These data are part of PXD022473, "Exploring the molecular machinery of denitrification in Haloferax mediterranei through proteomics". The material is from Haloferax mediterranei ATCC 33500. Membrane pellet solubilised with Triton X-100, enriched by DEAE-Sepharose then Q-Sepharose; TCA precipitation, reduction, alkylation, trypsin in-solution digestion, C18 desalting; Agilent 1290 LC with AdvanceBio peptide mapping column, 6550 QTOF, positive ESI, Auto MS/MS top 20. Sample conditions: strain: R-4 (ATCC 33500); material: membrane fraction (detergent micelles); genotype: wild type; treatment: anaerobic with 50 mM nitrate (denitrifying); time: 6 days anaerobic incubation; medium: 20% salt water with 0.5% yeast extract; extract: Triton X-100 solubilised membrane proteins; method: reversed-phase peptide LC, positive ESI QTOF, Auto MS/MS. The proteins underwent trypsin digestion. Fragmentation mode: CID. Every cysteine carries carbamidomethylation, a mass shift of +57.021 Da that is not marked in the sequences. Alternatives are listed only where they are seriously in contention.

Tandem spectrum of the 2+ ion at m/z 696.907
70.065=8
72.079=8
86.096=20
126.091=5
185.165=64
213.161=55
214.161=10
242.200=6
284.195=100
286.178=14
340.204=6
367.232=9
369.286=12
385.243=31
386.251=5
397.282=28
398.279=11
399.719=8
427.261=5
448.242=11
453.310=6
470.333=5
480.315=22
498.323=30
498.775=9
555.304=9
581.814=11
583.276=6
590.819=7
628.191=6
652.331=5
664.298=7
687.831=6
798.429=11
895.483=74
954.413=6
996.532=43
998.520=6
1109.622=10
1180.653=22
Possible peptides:
1) VIAITPPADGTLPK | 0.90
Mods: none
Chemical formula: C64H109N15O19
Explained intensity: 79%
Cleavages seen: 5 of 13
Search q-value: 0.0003
Protein: Lipoprotein (HFX_5049, I3R9H6)
Position in protein: 46-59
Residues the ladder does not order: V1-I2, P7-K14
Annotated peaks:
70.065=8 [imm(P)]
72.079=8 [imm(V)]
86.096=20 [imm(L/I)]
126.091=5 [unknown]
185.165=64 [a2]
213.161=55 [b2]
214.161=10 [unknown]
242.200=6 [unknown]
284.195=100 [b3]
286.178=14 [unknown]
340.204=6 [unknown]
367.232=9 [unknown]
369.286=12 [a4]
385.243=31 [unknown]
386.251=5 [unknown]
397.282=28 [b4]
398.279=11 [unknown]
399.719=8 [y8^2+]
427.261=5 [unknown]
448.242=11 [y9^2+]
453.310=6 [unknown]
470.333=5 [a5]
480.315=22 [b5-H2O]
498.323=30 [b5]
498.775=9 [y10^2+]
555.304=9 [y11^2+]
581.814=11 [y12-H2O^2+]
583.276=6 [unknown]
590.819=7 [y12^2+]
628.191=6 [unknown]
652.331=5 [unknown]
664.298=7 [unknown]
687.831=6 [unknown]
798.429=11 [y8]
895.483=74 [y9]
954.413=6 [unknown]
996.532=43 [y10]
998.520=6 [unknown]
1109.622=10 [y11]
1180.653=22 [y12]